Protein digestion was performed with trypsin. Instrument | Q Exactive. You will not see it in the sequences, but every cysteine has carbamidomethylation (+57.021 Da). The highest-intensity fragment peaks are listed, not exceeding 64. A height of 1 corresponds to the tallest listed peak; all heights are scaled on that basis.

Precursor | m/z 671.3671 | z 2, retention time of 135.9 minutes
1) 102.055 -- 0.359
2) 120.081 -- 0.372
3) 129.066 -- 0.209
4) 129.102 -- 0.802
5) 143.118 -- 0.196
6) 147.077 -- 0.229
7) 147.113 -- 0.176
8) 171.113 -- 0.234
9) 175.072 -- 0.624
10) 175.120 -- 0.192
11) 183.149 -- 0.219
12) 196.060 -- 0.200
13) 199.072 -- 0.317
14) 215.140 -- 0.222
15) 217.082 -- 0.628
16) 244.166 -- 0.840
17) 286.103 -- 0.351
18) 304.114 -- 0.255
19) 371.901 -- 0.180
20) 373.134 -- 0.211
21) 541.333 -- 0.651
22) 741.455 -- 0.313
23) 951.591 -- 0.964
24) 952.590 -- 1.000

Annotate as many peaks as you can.
y1 147.113, y2 244.166, y5 541.333, y7 741.455, y9 951.591, b2 175.072, b3 304.114, y1-H2O 129.102, b3-H2O 286.103, b4-H2O 373.134, a2 147.077, int SE-H2O 199.072, int SE 217.082, Imm-E 102.055, y9 isotope 952.590

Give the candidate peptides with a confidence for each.
SSESPISLPSLPK (confident, 99%)

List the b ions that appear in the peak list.
b2 and b3.